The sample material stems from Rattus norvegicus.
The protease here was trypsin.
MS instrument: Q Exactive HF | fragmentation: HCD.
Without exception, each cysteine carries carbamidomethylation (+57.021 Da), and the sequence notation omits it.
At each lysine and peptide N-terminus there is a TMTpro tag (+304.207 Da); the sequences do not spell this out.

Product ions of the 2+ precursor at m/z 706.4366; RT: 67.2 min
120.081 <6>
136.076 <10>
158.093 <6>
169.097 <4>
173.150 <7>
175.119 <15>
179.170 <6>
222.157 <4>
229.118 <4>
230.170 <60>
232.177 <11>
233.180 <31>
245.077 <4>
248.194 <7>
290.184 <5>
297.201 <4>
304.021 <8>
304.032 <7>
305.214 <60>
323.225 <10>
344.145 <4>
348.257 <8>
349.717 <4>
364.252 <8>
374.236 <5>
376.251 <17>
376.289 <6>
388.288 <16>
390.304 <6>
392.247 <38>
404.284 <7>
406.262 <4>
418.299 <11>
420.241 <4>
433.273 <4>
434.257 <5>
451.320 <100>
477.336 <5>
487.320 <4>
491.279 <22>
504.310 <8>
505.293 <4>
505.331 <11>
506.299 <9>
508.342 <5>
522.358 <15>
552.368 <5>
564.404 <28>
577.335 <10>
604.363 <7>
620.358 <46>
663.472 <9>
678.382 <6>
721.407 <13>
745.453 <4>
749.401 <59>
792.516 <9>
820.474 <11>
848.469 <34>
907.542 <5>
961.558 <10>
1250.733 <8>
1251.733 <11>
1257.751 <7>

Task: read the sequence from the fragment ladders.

The precursor ion (m/z 706.4366, charge 2+) has a neutral mass of 1410.859 Da.

y ions: C-terminus first, starting mass water plus a proton (19.018):
y1 451.320: +432.302 = K(+304.21)
y2 564.404: +113.084 = L/I
y3 663.472: +99.068 = V
y4 792.516: +129.044 = E
y5 907.542: +115.026 = D
MH+ - last y ion: 504.32 = a gap consistent with L/I + S, or T + V, after taking off the terminal +304.21

b ladder from the N-terminus, baseline proton = 1.007:
b1 392.247: +391.240 = S with the terminal +304.21
b2 505.331: +113.084 = L/I
b3 620.358: +115.027 = D
b4 749.401: +129.043 = E
b5 848.469: +99.068 = V
b6 961.558: +113.089 = L/I
Whole peptide (MH+, less water) minus the last b ion: 432.30 = K(+304.21)

The match is the peptide SIDEVIK. Its calculated mass is 1410.858 Da. Note that the steps do not separate L from I.

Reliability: confident
Interpreted peaks: int ID (229.12) | int DE (245.08) | cleaved tag (305.21) | int DEV (344.15) | a1 (364.25) | b1 (392.25) | y1 (451.32) | a2 (477.34) | b2-H2O (487.32) | b2 (505.33) | y2 (564.40) | b3 (620.36) | y3 (663.47) | a4 (721.41) | b4 (749.40) | y4 (792.52) | a5 (820.47) | b5 (848.47) | y5 (907.54) | b6 (961.56)